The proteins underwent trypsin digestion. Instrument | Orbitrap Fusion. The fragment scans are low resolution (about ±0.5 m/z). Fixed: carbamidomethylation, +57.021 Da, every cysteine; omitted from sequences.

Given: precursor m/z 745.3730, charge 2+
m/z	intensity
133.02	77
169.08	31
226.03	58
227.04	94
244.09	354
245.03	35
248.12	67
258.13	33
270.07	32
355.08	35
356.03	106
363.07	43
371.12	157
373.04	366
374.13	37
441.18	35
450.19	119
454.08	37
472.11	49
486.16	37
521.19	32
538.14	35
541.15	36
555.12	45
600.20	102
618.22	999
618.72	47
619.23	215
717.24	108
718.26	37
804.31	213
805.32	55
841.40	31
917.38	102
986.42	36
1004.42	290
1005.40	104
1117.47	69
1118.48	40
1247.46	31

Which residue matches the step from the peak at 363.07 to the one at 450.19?
Difference 87.12, in line with serine (S) (residue mass 87.03).

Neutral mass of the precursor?
The m/z less the proton mass (1.00728), all multiplied by 2, is 1488.731 Da.

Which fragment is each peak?
618.22: y6 | 373.04: b3 | 244.09: b2 | 1004.42: y10 | 804.31: y8 | 450.19: y4 | 717.24: y7 | 356.03: b3-NH3 | 1005.40: y10 isotope | 600.20: y6-H2O | 917.38: y9 | 227.04: b2-NH3 | 1117.47: y11 | 248.12: y2 | 226.03: b2-H2O | 805.32: y8 isotope | 555.12: b5-H2O | 363.07: y3 | 1118.48: y11 isotope | 486.16: b4 | 374.13: b3 isotope | 718.26: y7 isotope | 986.42: y10-H2O | 355.08: b3-H2O | 521.19: y5

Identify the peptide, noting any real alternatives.
DQEISLSVPASDTK 0.99